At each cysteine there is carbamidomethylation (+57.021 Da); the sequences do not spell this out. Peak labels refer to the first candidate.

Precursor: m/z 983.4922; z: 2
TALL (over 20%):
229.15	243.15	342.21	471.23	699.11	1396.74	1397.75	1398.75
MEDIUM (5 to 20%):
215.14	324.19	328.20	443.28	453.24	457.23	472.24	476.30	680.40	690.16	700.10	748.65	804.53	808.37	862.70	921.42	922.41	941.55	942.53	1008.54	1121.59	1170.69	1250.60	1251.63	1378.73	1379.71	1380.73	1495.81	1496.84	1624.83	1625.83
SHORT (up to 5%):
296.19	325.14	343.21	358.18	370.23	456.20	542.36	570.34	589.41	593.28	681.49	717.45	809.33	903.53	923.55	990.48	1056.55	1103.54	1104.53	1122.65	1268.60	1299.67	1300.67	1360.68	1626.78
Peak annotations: {"a2": 215.14, "b2": 243.15, "b3-H2O": 324.19, "b3": 342.21, "a4": 443.28, "b4-H2O": 453.24, "b4": 471.23, "b4 M+1": 472.24, "y4": 476.30, "a5": 542.36, "b5": 570.34, "y5": 589.41, "y12 2+": 699.11, "y6": 717.45, "y13 2+": 748.65, "y7": 804.53, "y15 2+": 862.70, "y8": 941.55, "y8 M+1": 942.53, "b9-NH3": 1008.54, "y9": 1056.55, "y10": 1170.69, "y11": 1299.67, "y11 M+1": 1300.67, "b12-NH3": 1360.68, "y12-H2O": 1378.73, "y12-NH3": 1379.71, "y12-NH3 M+1": 1380.73, "y12": 1396.74, "y12 M+1": 1397.75, "y13": 1495.81, "y13 M+1": 1496.84, "y14": 1624.83, "y14 M+1": 1625.83}
Proposed peptides:
1) EIVEVPENDHSQISLEK, confident
Modified residues: none
Molecular formula: C84H136N22O32
Measured neutral mass: 1964.970 Da

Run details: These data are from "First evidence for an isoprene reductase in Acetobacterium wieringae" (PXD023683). Sample conditions: organism: enrichment culture (Acetobacterium wieringae and Comamonas sp.); material: cells; medium: H2/bicarbonate minimal medium; treatment: isoprene; time: 10 days. Peptides were generated by digestion with trypsin. Precursors were fragmented using HCD; instrument: Orbitrap Fusion Lumos. Fragment m/z values are accurate only to about 0.5.